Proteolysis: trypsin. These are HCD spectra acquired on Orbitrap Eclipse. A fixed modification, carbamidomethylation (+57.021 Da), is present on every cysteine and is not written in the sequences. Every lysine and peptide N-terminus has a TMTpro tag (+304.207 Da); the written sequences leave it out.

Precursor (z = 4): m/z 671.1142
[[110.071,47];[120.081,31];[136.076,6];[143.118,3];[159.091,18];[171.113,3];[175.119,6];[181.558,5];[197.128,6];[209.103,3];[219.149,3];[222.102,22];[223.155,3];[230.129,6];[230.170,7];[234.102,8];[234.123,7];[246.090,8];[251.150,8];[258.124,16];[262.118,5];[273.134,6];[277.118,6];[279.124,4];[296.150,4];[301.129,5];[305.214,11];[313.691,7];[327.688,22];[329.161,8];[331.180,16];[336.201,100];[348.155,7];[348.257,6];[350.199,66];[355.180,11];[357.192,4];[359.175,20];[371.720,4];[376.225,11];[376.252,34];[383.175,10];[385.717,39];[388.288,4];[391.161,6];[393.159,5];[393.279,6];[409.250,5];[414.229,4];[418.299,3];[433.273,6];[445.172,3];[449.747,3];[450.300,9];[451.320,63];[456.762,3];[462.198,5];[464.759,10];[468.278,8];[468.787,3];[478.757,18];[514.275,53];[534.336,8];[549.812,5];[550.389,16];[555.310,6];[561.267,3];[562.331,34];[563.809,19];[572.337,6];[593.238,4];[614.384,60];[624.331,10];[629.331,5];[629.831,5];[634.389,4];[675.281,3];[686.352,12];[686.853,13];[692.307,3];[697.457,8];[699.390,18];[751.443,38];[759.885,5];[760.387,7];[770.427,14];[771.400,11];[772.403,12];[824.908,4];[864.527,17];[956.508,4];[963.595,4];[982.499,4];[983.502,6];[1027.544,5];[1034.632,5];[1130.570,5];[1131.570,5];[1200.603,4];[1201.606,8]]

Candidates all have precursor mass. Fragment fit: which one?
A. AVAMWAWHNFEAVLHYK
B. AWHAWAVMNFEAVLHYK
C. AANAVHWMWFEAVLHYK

The answer is B. Ion matches (b and y): 12 for A, 22 for B and 11 for C.

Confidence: 99%
Identified fragments: 350.199 (b3^2), 451.320 (y1), 614.384 (y2), 514.275 (b6^2), 110.071 (imm. H), 385.717 (b4^2), 751.443 (y3), 376.252 (b1), 562.331 (b2), 120.081 (imm. F), 563.809 (b7^2), 699.390 (b3), 478.757 (b5^2), 159.091 (imm. W), 864.527 (y4), 258.124 (int. AW), 770.427 (b4), 686.853 (b9^2 13C), 686.352 (b9^2), 305.214 (intact tag), 376.225 (y3^2), 534.336 (a2), 246.090 (int. MN), 329.161 (int. AWA), 251.150 (y3^3), 234.123 (int. NF-CO), 348.155 (int. FEA), 760.387 (b10^2 13C), 391.161 (int. NFE), 230.129 (int. AW-CO), 136.076 (imm. Y), 277.118 (int. FE), 273.134 (int. HY-CO), 348.257 (a1), 629.831 (b8^2 13C), 301.129 (int. HY), 462.198 (int. NFEA), 629.331 (b8^2), 262.118 (int. NF), 1027.544 (b6), 393.159 (int. MNF), 1034.632 (y6), 759.885 (b10^2), 956.508 (b5), 963.595 (y5), 357.192 (int. WAV), 171.113 (int. AV), 209.103 (int. HA), 143.118 (int. AV-CO)